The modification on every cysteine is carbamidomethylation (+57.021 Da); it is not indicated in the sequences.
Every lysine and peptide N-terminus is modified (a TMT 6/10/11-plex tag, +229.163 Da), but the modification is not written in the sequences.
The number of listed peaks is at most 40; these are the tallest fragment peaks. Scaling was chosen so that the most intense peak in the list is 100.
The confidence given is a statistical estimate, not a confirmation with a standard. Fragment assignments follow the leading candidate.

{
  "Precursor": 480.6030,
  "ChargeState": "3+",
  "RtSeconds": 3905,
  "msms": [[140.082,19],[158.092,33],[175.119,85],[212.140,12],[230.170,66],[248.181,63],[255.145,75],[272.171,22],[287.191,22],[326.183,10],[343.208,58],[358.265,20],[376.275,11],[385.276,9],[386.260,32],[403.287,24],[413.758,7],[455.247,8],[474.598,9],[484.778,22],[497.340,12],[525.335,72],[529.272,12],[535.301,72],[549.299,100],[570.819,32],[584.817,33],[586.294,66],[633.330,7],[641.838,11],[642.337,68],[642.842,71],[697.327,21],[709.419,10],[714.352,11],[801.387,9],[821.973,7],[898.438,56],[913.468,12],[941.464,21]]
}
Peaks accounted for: 175.119 y1, 272.171 y2, 343.208 y3, 529.272 y5, 586.294 y6, 714.352 y7, 801.387 y8, 898.438 y9, 287.191 b1, 386.260 b2, 484.778 b8^2, 549.299 b9^2, 584.817 b10^2, 158.092 y1-17, 255.145 y2-17, 326.183 y3-17, 697.327 y7-17, 525.335 b3-17, 709.419 b5-17, 358.265 a2, 474.598 prec-18^3, 230.170 intact tag
Match: GVRPSQGGEAPR
How sure: 99%
Modifications: only the fixed ones | Chemical formula: C57[13C]4H103N20[15N]O19 | Mass error: +1.9 ppm | Backbone bonds with an ion: 11 of 11 | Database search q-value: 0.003 | Organism: Homo sapiens | Measured neutral mass: 1438.787 Da | Residues whose order the peaks leave open: none

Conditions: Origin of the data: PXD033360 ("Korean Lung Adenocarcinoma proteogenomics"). This one is from Homo sapiens. Sample conditions: material: lung tissue; clinical group: never-smoker lung adenocarcinoma without EGFR or ALK alteration; extract: tryptic peptides, high-pH reversed-phase fraction, global proteome; fraction: 1. Digest: trypsin. Peptides were fragmented with HCD and the spectra were recorded on Q Exactive.